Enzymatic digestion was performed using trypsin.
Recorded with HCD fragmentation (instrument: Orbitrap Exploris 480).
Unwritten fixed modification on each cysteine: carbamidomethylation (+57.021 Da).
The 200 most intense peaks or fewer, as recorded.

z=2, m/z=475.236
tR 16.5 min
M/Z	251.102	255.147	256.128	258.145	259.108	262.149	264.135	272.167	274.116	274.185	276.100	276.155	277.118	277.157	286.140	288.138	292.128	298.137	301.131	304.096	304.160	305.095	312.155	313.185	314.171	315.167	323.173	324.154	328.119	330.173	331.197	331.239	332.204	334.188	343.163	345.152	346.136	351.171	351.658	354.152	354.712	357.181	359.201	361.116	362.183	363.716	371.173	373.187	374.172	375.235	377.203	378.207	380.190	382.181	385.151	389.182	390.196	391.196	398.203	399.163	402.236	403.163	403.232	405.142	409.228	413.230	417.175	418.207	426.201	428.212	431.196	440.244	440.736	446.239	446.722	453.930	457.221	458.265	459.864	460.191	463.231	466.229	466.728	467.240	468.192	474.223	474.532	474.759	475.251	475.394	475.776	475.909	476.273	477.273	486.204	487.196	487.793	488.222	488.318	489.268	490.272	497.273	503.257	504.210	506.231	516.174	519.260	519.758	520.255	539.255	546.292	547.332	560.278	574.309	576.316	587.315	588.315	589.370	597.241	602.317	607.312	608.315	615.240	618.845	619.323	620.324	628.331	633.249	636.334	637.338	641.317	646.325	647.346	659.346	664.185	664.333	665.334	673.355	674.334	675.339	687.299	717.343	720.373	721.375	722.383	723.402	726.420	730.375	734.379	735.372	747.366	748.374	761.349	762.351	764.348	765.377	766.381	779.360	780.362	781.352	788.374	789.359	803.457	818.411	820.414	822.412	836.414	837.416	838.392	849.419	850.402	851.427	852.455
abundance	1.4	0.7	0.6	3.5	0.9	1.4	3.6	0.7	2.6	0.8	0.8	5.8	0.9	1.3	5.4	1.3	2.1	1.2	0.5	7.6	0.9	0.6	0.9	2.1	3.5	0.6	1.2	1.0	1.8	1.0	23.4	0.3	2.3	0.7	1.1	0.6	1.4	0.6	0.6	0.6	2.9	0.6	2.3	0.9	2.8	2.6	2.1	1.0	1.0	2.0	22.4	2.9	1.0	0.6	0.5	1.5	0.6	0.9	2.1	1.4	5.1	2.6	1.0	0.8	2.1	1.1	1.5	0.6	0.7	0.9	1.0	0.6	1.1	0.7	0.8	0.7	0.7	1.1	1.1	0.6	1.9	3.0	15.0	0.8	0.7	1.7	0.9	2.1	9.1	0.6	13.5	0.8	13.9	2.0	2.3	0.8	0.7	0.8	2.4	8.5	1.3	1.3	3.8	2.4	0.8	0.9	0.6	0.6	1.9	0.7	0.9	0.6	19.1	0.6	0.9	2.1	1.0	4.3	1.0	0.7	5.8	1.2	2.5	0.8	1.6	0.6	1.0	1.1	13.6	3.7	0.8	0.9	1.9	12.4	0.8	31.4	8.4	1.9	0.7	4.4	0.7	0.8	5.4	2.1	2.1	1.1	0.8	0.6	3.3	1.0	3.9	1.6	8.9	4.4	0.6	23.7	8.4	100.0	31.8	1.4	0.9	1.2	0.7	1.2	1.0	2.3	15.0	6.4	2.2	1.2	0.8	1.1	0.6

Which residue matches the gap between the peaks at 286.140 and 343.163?
The distance between the peaks is 57.023, which fits the residue mass of glycine (G), 57.021.

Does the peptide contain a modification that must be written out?
No, there is none to report.

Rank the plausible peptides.
GLDGMVTEK
Match probability: 0.99
Also possible: none close

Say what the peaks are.
a3 258.145; y2 276.155; y2 M+1 277.157; b3 286.140; int GMV 288.138; int DGM 304.096; y5++ 304.160; a4 315.167; y6-NH3++ 324.154; b4 343.163; y3 377.203; y3 M+1 378.207; int GMVT 389.182; int DGMV 403.163; y8++ 446.722; y4-H2O 458.265; parent-H2O++ 466.229; parent-NH3++ 466.728; y5 607.312; y5 M+1 608.315; y6-H2O 646.325; y6 664.333; y6 M+1 665.334; y7-H2O 761.349; y7-H2O M+1 762.351; y7 779.360; y7 M+1 780.362
Apparently also in the isolation window: AKPEAGPAEQPFTYPHR, 4+, precursor 474.74. Ions: y3 409.228; b5 497.273; b8 722.383; y6 820.414; b9 851.427